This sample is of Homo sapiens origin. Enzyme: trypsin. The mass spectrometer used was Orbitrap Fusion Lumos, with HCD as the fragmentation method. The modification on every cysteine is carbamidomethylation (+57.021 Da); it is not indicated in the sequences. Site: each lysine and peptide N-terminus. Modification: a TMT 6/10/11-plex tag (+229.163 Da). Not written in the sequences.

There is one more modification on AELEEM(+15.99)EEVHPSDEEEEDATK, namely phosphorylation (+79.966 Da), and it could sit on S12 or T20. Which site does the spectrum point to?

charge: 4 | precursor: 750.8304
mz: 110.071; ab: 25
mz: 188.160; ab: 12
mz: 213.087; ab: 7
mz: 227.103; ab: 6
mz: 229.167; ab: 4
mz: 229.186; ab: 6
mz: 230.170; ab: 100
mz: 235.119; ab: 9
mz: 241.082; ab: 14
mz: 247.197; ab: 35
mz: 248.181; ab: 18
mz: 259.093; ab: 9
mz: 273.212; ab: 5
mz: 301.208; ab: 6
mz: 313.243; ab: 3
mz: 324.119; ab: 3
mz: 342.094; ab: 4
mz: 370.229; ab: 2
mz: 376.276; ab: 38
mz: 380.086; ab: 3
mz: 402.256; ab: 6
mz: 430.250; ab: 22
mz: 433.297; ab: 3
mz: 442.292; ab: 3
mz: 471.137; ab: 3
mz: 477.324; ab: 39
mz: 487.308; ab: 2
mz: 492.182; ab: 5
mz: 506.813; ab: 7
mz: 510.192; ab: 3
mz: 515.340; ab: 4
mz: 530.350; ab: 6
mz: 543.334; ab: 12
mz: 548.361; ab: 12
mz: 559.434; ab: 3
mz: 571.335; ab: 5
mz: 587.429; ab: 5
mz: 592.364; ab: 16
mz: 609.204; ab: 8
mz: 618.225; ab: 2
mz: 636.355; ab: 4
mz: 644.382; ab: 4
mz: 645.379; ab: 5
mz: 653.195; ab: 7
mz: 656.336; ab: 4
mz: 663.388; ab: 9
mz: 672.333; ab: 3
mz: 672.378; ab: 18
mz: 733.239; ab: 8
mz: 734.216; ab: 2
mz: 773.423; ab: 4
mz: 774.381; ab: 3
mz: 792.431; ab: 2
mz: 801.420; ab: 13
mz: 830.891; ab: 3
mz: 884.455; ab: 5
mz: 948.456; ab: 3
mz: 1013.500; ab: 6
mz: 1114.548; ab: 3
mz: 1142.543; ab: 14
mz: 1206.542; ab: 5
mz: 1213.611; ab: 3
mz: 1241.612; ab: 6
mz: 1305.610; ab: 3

The modification sits at S12, so the peptide is AELEEM(+15.99)EEVHPS(+79.97)DEEEEDATK. Putting the modification on S12 matches y2 at 477.324, y3 at 548.361 and y4 at 663.388; putting it on T20 does not.

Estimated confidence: 99%
Fragment assignments: 230.170 [cleaved tag]; 477.324 [y2]; 376.276 [y1]; 110.071 [imm(H)]; 430.250 [b2]; 672.378 [b4]; 1142.543 [b8-CH4SO]; 801.420 [b5]; 543.334 [b3]; 548.361 [y3]; 663.388 [y4]; 530.350 [y3-H2O]; 402.256 [a2]; 1013.500 [b7-CH4SO]; 301.208 [b1]; 1241.612 [b9-CH4SO]; 273.212 [a1]; 884.455 [b6-CH4SO]; 645.379 [y4-H2O]; 1206.542 [b8]; 515.340 [a3]; 773.423 [a5]; 644.382 [a4]; 380.086 [int. PS(+79.97)D]; 1305.610 [b9]; 948.456 [b6]; 792.431 [y5]